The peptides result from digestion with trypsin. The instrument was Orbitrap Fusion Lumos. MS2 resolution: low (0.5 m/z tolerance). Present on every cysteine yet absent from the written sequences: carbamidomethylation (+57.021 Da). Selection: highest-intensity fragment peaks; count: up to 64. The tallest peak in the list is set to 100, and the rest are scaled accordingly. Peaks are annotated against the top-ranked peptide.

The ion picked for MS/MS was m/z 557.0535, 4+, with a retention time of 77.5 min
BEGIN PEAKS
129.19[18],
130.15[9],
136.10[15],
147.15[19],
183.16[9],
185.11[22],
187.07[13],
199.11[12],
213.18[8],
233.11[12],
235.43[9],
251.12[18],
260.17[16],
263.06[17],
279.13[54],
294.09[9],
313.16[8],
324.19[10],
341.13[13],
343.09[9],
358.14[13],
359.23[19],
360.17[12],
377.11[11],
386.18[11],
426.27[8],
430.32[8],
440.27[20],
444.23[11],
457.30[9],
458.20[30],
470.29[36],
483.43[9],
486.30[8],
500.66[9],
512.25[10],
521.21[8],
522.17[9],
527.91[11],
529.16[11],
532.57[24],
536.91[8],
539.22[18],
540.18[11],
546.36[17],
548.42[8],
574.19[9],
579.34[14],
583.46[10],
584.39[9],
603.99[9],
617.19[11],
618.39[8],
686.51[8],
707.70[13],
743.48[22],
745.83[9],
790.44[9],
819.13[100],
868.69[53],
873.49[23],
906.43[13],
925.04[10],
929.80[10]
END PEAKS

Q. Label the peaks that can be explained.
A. y1 = 147.15; y2 = 260.17; y4 = 470.29; y5 = 583.46; y6 = 743.48; y7 = 906.43; y13 2+ = 790.44; y14 2+ = 819.13; y15 2+ = 868.69; y16 2+ = 925.04; b3 = 377.11; b11 2+ = 603.99; immonium Y = 136.10

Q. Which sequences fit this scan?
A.
* NDM[Oxidation]LVGGIRPHLYCLPILK [very strong]

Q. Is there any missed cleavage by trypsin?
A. No.

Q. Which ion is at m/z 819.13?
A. The peak at m/z 819.13 is y14 2+: the last 14 residues (GGIRPHLYCLPILK), charge 2+.